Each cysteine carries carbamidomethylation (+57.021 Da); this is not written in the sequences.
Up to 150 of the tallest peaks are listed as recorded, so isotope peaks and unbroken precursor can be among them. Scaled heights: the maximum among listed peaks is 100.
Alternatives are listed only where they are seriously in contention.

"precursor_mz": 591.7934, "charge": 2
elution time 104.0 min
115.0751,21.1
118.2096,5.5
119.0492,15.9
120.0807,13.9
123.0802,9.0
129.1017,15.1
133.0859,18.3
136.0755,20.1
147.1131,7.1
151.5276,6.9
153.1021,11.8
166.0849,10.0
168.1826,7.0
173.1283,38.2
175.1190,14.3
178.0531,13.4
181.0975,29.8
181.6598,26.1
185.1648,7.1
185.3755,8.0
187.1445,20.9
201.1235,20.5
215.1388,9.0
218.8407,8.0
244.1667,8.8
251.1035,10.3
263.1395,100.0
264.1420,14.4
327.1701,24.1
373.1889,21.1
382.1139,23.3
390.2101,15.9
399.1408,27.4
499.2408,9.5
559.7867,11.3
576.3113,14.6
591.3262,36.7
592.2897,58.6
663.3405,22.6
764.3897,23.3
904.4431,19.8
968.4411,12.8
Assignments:
175.1190: y(1)
390.2101: y(4)
576.3113: y(6)
663.3405: y(7)
764.3897: y(8)
968.4411: y(10)
215.1388: b(2)
904.4431: y(10)-CH4SO
187.1445: a(2)
244.1667: a(3)
Match: LTGM[+15.9949]TSSVASGR
Reliability: secure, 99%
Other possibilities: none close
PTMs: oxidation on M4
Calculated monoisotopic mass: 1181.5710 Da
Precursor mass error: +1.0 ppm
Share of listed intensity explained: 20%
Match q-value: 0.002
Source protein: Mycoketide-CoA synthase (pks12, I6XD69)
Observed mass: 1181.572 Da

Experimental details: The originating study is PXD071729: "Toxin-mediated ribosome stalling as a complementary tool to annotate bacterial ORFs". Sample origin: Mycobacterium tuberculosis H37Rv. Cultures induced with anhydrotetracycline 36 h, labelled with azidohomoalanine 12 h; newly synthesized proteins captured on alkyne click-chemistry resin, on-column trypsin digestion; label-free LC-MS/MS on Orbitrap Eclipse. The protease used was trypsin. The mass spectrometer used for acquisition was Orbitrap Eclipse.